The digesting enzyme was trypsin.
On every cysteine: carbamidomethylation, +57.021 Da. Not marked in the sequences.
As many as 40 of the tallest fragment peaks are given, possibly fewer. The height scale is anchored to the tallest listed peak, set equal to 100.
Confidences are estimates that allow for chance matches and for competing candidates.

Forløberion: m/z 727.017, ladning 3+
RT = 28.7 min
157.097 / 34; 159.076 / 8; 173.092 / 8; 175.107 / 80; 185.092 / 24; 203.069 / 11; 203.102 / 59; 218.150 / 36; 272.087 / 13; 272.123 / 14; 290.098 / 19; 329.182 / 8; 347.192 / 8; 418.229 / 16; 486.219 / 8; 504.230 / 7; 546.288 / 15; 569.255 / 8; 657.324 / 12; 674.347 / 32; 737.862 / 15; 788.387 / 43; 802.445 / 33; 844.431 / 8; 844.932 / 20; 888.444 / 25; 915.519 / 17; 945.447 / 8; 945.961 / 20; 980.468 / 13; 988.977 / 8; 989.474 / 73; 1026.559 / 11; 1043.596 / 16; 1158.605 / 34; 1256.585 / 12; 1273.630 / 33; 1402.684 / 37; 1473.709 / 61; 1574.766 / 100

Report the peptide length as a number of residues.
20 residues long.

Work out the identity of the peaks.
{"218.15": "y2", "347.19": "y3", "418.23": "y4", "546.29": "y5", "674.35": "y6", "802.45": "y7", "915.52": "y8", "1043.60": "y9", "1158.61": "y10", "1273.63": "y11", "1402.68": "y12", "1473.71": "y13", "1574.77": "y14", "844.43": "y15^2+", "945.45": "y17^2+", "988.98": "y18^2+", "203.10": "b2", "329.18": "y3-H2O", "657.32": "y6-NH3", "1026.56": "y9-NH3", "980.47": "y18-NH3^2+", "185.09": "b2-H2O", "272.12": "b3-H2O", "175.11": "a2", "173.09": "internal TA", "272.09": "internal SDS-H2O", "290.10": "internal SDS"}

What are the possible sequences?
TTSDSLTAEDDQLKQQAEAK
P(correct): 0.99
Lower-ranked matches: n/a

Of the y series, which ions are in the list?
y2, y3, y4, y5, y6, y7, y8, y9, y10, y11, y12, y13, y14, y15, y17 and y18.

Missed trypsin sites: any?
Count: 1. Location: after K14.

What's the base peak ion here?
For m/z 1574.766, the assignment is y14: the last 14 residues (TAEDDQLKQQAEAK), charge 1+.

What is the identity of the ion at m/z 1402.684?
The peak at m/z 1402.684 belongs to y12, i.e. the last 12 residues (EDDQLKQQAEAK), charge 1+.